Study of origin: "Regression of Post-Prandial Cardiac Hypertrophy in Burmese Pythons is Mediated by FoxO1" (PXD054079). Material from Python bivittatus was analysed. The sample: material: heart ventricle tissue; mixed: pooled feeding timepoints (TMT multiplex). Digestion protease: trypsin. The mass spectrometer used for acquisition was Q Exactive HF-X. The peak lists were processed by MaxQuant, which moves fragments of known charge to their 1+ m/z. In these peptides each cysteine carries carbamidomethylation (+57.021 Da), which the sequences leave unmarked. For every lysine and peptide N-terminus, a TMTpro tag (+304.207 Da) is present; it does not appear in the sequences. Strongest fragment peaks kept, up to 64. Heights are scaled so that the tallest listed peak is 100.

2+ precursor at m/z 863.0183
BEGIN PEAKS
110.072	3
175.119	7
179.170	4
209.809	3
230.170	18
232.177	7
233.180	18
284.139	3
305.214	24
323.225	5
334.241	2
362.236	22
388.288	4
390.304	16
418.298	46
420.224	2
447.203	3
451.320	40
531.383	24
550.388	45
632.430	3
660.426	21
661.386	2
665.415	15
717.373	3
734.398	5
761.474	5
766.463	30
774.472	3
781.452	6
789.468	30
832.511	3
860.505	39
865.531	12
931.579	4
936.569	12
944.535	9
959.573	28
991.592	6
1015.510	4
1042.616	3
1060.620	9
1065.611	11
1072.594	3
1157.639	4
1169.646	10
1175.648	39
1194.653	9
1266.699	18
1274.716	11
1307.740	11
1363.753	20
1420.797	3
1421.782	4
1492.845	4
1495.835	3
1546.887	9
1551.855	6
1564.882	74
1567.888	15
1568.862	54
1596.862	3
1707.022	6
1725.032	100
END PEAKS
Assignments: 451.320 [y1 +K], 550.388 [y2 +V], 665.415 [y3 +D], 766.463 [y4 +T], 865.531 [y5 +V], 936.569 [y6 +A], 1065.611 [y7 +E], 1194.653 [y8 +E], 1307.740 [y9 +L], 418.298 [b1 +L], 531.383 [b2 +L], 660.426 [b3 +E], 789.468 [b4 +E], 860.505 [b5 +A], 959.573 [b6 +V], 1060.620 [b7 +T], 1175.648 [b8 +D], 1274.716 [b9 +V], 1042.616 [b7-18], 1157.639 [b8-18], 390.304 [a1], 632.430 [a3], 761.474 [a4], 832.511 [a5], 931.579 [a6], 1725.032 [prec], 305.214 [whole tag]
Peptide matches:
1. LLEEAVTDVK 99%
PTMs: only the fixed ones | Molecular formula: C65[13C]14H135N13[15N]4O24 | Mass error: +0.2 ppm | Intensity explained: 62% | Bonds covered: 9 of 9 | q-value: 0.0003 | Protein's organism: Python bivittatus | Neutral mass: 1724.022 Da | Residues the ladder does not order: none